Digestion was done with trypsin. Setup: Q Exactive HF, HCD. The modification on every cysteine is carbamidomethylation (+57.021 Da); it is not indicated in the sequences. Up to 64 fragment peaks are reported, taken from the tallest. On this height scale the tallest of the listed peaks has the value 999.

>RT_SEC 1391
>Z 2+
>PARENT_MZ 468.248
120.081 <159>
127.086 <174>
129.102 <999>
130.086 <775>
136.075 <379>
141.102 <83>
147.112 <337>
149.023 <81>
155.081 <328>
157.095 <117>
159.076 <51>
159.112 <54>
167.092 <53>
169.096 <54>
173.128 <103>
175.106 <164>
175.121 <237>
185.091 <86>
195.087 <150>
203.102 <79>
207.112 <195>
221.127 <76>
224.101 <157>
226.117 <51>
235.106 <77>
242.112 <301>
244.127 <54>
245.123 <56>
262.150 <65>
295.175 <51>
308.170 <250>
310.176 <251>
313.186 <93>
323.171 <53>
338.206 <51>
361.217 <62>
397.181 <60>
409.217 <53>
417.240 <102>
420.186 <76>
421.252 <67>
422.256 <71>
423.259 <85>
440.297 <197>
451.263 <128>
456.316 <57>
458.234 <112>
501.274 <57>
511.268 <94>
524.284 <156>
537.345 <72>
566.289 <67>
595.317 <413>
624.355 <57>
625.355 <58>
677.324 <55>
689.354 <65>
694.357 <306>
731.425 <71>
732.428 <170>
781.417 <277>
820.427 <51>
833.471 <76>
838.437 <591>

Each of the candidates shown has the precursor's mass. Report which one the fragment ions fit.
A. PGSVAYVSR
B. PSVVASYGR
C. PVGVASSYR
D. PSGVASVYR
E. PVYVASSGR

Selected: A, PGSVAYVSR.

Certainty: confident
Peak assignments: y(8) = 838.437, y(5) = 595.317, Y immonium = 136.075, b(2) = 155.081, b(3) = 242.112, y(7) = 781.417, a(2) = 127.086, b(3)-H2O = 224.101, y(4) = 524.284, y(2) = 262.150, y(3) = 361.217, y(2)-NH3 = 245.123, internal GSV = 244.127, b(4)-H2O = 323.171, y(8)-H2O = 820.427, internal GSV-H2O = 226.117